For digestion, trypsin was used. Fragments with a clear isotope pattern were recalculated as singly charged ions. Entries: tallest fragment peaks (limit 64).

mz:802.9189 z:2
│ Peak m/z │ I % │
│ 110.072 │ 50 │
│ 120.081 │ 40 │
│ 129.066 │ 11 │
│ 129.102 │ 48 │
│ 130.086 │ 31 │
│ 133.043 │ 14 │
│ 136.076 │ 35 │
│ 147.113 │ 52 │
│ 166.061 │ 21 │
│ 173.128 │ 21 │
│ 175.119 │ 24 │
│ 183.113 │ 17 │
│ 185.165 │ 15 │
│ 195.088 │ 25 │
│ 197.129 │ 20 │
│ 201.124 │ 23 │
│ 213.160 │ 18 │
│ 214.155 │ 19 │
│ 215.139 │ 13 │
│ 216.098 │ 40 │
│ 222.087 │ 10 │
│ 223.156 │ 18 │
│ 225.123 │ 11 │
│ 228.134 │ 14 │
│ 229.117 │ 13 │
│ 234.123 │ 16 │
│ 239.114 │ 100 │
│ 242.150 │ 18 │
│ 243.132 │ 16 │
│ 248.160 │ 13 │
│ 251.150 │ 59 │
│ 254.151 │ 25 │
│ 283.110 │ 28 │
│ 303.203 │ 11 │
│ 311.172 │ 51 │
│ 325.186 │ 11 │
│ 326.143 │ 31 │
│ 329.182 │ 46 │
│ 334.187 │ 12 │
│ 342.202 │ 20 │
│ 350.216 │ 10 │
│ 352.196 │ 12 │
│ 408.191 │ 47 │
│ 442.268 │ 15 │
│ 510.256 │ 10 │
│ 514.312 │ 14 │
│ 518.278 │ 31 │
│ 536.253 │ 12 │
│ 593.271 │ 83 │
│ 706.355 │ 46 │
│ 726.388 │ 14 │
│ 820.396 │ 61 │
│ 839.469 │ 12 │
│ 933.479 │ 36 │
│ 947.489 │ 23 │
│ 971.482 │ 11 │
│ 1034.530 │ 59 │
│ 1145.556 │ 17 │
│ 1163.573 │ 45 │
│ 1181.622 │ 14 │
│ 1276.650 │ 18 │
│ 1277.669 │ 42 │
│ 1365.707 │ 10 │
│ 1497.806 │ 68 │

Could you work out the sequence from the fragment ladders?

The precursor sits at m/z 802.9189 with charge 2+, so the neutral mass is 1603.823 Da.

The y ions, taken from the C-terminus, build up from water plus a proton (19.018):
y1 147.113: +128.095 = K
y2 248.160: +101.047 = T
y3 408.191: +160.031 = C(+57.02)
y4 536.253: +128.062 = Q
y5 593.271: +57.018 = G
y6 706.355: +113.084 = L/I
y7 820.396: +114.041 = N
y8 933.479: +113.083 = L/I
y9 1034.530: +101.051 = T
y10 1163.573: +129.043 = E
y11 1276.650: +113.077 = L/I
Remaining mass between the last y ion and MH+: 328.18 = a gap that this step does not resolve

b ladder from the N-terminus, baseline proton = 1.007:
b2 201.124: +200.117 = a gap that could be L/I + S, or T + V
b3 329.182: +128.058 = Q
b4 442.268: +113.086 = L/I

Combined: [200.117]QLETLNLGQC(+57.02)TK. These steps give only the mass of each gap. L = Leu or Ile.

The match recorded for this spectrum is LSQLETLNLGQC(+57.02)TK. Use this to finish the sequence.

The gap of 200.117 is LS, calculated 200.116.
The whole peptide comes to 1603.824 Da, against 1603.823 measured.

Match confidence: 99%
Annotated peaks: 129.102 (y1-H2O), 130.086 (y1-NH3), 133.043 (C(cam) immonium), 147.113 (y1), 173.128 (a2), 183.113 (b2-H2O), 201.124 (b2), 248.160 (y2), 311.172 (b3-H2O), 329.182 (b3), 408.191 (y3), 442.268 (b4), 536.253 (y4), 593.271 (y5), 706.355 (y6), 820.396 (y7), 933.479 (y8), 1034.530 (y9), 1145.556 (y10-H2O), 1163.573 (y10), 1276.650 (y11)